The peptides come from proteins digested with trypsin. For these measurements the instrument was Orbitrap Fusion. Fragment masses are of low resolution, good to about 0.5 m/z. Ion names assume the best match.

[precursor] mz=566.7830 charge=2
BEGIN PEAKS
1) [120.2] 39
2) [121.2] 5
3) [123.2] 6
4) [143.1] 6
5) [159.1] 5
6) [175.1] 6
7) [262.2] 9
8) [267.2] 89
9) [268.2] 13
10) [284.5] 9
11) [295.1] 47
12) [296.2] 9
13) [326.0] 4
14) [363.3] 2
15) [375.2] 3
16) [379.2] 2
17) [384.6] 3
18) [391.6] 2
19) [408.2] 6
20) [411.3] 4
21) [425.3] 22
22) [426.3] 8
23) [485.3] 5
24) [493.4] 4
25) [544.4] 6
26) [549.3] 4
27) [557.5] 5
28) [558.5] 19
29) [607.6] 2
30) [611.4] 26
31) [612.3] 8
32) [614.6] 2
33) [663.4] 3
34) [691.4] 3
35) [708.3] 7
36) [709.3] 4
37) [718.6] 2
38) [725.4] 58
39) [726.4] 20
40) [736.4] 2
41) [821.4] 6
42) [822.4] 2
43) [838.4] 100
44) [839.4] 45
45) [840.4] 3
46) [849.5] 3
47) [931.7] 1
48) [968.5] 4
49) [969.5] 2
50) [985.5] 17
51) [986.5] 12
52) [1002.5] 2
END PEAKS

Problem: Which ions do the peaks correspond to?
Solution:
ion	m/z
y1+ +R	175.1
y2+ +S	262.2
y3+ +Y	425.3
y4+ +W	611.4
y5+ +N	725.4
y5++	363.3
y6+ +L	838.4
y7+ +F	985.5
y7++	493.4
b2+ +FF	295.1
y6-NH3+	821.4
y7-NH3+	968.5
b5-NH3+	691.4
a2+	267.2
immonium W	159.1
y3+ 13C	426.3
y4+ 13C	612.3
y5+ 13C	726.4
y6-NH3+ 13C	822.4
y6+ 13C	839.4
y7-NH3+ 13C	969.5
y7+ 13C	986.5

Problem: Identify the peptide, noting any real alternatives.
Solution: FFLNWYSR
Posterior probability: 0.99

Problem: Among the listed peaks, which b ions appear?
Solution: b2.

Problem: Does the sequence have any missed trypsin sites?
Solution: None.

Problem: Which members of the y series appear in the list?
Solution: y1, y2, y3, y4, y5, y6 and y7.